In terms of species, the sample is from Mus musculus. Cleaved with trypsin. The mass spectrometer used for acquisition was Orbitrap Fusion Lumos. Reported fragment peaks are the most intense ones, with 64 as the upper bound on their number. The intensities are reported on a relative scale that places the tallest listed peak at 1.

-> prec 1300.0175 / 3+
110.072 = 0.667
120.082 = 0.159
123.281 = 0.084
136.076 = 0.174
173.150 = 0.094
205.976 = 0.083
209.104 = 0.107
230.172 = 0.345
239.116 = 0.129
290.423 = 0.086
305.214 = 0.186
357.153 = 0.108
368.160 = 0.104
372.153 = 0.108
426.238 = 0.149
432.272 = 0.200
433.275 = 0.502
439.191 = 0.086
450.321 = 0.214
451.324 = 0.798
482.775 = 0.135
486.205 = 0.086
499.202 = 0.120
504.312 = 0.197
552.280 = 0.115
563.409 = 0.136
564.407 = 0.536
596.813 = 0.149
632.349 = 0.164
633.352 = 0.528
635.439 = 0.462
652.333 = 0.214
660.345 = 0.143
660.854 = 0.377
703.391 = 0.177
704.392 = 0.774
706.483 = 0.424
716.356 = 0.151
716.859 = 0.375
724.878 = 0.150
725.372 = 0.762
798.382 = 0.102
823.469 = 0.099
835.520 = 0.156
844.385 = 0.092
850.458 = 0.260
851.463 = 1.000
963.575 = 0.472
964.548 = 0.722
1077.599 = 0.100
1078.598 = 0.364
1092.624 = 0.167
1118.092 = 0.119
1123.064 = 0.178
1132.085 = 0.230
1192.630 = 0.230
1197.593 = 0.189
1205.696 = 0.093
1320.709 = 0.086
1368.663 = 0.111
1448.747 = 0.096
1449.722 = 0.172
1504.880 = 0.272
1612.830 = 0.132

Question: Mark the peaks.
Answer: 451.324 (y1+ +K(+304.21)) | 564.407 (y2+ +I) | 635.439 (y3+ +A) | 706.483 (y4+ +A) | 835.520 (y5+ +E) | 963.575 (y7+ +GA) | 1092.624 (y8+ +E) | 1205.696 (y9+ +L) | 1504.880 (y12+ +PTT) | 433.275 (b1+ +(+304.21)-Q) | 504.312 (b2+ +A) | 633.352 (b3+ +E) | 704.392 (b4+ +A) | 851.463 (b5+ +F) | 964.548 (b6+ +L) | 1078.598 (b7+ +N) | 1192.630 (b8+ +N) | 1320.709 (b9+ +Q) | 1449.722 (b10+ +E) | 1132.085 (b17++) | 1197.593 (b18++ +M) | 1123.064 (b17-H2O++) | 823.469 (a5+) | 209.104 (int. AH) | 239.116 (int. HT) | 357.153 (int. NNQ) | 368.160 (int. HTE) | 372.153 (int. NQE) | 499.202 (int. HTEM) | 110.072 (immonium H) | 120.082 (immonium F) | 136.076 (immonium Y) | 305.214 (tag ion)

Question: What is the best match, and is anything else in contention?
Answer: (+304.21)-QAEAFLNNQEYVLAHTEMPTTLEGAEAAIK(+304.21)
Confidence: near certain